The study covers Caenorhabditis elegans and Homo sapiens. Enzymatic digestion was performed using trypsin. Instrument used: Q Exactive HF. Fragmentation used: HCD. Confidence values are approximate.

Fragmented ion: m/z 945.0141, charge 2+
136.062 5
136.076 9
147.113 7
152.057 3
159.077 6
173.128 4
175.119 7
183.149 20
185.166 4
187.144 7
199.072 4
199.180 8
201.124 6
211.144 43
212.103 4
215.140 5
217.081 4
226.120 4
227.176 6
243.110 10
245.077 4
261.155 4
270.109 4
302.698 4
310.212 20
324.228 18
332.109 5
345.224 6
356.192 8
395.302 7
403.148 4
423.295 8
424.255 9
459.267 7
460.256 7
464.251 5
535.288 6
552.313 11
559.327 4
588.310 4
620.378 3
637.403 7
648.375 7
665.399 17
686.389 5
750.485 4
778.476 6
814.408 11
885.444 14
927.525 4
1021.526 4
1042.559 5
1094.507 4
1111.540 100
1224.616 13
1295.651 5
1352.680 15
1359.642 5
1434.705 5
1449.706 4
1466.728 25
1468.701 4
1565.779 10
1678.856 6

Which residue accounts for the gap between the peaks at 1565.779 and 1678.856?
The spacing comes out at 113.077. That corresponds to leucine or isoleucine (L/I), residue mass 113.084.

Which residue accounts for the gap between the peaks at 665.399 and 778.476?
The peaks are 113.077 apart, matching leucine or isoleucine (L/I) with residue mass 113.084.

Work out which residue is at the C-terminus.
The residue is alanine (A).

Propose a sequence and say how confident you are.
IPLVNGAIPEAPENERVA
Confidence in the match: almost certain, 99%

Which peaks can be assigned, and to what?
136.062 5 none
136.076 9 none
147.113 7 none
152.057 3 none
159.077 6 none
173.128 4 none
175.119 7 none
183.149 20 a2
185.166 4 none
187.144 7 none
199.072 4 none
199.180 8 none
201.124 6 none
211.144 43 b2
212.103 4 none
215.140 5 none
217.081 4 none
226.120 4 none
227.176 6 none
243.110 10 internal NGA
245.077 4 none
261.155 4 none
270.109 4 none
302.698 4 none
310.212 20 internal PLV
324.228 18 b3
332.109 5 none
345.224 6 y3
356.192 8 internal NGAI
395.302 7 a4
403.148 4 none
423.295 8 b4
424.255 9 internal PLVN
459.267 7 none
460.256 7 none
464.251 5 none
535.288 6 none
552.313 11 internal PLVNGA
559.327 4 none
588.310 4 y5
620.378 3 none
637.403 7 a7
648.375 7 b7-NH3
665.399 17 b7
686.389 5 none
750.485 4 a8
778.476 6 b8
814.408 11 y7
885.444 14 y8
927.525 4 none
1021.526 4 none
1042.559 5 none
1094.507 4 y10-NH3
1111.540 100 y10
1224.616 13 y11
1295.651 5 y12
1352.680 15 y13
1359.642 5 none
1434.705 5 none
1449.706 4 y14-NH3
1466.728 25 y14
1468.701 4 none
1565.779 10 y15
1678.856 6 y16

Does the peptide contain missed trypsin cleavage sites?
The number of missed sites is 1: after R16.